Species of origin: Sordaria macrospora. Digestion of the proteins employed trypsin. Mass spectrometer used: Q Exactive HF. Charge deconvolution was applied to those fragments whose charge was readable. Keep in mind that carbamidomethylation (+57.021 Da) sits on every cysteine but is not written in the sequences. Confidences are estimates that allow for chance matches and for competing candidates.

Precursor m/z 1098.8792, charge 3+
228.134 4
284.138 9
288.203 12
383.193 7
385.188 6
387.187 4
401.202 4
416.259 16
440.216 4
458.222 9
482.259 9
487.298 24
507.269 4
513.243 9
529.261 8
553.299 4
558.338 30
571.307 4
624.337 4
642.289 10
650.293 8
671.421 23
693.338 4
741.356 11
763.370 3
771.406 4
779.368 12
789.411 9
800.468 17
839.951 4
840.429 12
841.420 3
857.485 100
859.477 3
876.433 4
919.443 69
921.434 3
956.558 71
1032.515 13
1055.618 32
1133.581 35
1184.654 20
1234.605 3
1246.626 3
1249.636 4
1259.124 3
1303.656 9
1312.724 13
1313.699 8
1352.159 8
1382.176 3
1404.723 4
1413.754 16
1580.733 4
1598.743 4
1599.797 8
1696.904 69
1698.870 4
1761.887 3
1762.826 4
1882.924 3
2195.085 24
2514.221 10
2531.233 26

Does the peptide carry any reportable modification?
No.

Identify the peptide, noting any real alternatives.
1. AIDTVAAFSSSGASFDAPWTQEVVGELAAQLR 0.99

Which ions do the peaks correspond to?
  288.203 y2
  416.259 y3
  487.298 y4
  558.338 y5
  671.421 y6
  800.468 y7
  857.485 y8
  956.558 y9
  1055.618 y10
  1184.654 y11
  1312.724 y12
  1413.754 y13
  1696.904 y15
  401.202 b4
  571.307 b6
  789.411 b8
  876.433 b9
  1598.743 b17
  839.951 y15-H2O++
  840.429 y15-NH3++
  383.193 b4-H2O
  482.259 b5-H2O
  553.299 b6-H2O
  624.337 b7-H2O
  771.406 b8-H2O
  1032.515 b11-H2O
  1580.733 b17-H2O
  284.138 int PW
  385.188 int PWT
  387.187 int DTVA
  458.222 int TQEV
  513.243 int PWTQ
  642.289 int PWTQE
  741.356 int PWTQEV

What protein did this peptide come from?
TATA-binding protein interacting (TIP20) domain-containing protein (SMACR_07972, A0A8S8ZMD9), residues 746 to 777.

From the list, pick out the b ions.
b4, b6, b8, b9 and b17.

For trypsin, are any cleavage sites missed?
No site was missed.

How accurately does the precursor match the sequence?
The calculated m/z comes out at 1098.8808, for an error of -1.4 ppm.